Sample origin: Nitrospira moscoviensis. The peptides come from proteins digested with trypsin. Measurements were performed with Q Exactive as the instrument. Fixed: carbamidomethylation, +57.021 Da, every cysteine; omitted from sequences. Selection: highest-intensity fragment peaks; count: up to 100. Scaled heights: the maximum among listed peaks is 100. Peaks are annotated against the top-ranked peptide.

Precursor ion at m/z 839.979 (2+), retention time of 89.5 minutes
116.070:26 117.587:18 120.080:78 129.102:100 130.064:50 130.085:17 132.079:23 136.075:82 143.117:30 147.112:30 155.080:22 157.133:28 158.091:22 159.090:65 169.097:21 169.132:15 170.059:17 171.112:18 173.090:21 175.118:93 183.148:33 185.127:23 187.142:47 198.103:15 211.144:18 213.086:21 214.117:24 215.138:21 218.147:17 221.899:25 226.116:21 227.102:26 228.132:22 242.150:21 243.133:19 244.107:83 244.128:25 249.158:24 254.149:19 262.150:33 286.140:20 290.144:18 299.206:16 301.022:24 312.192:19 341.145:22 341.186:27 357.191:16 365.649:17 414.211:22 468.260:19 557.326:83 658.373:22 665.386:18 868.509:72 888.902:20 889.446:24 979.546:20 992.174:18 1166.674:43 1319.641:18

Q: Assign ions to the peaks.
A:
* 129.102 = y1-H2O
* 244.107 = b2
* 557.326 = y5
* 868.509 = y8
* 159.090 = Imm-W
* 1166.674 = y11
* 147.112 = y1
* 214.117 = internal GVG
* 414.211 = b4
* 658.373 = y6
* 979.546 = y9-NH3
* 312.192 = internal PLT
* 218.147 = y2
* 130.085 = y1-NH3
* 357.191 = b3

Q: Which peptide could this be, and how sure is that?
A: GWLGVGIQPLTPELAK
Probability: 99%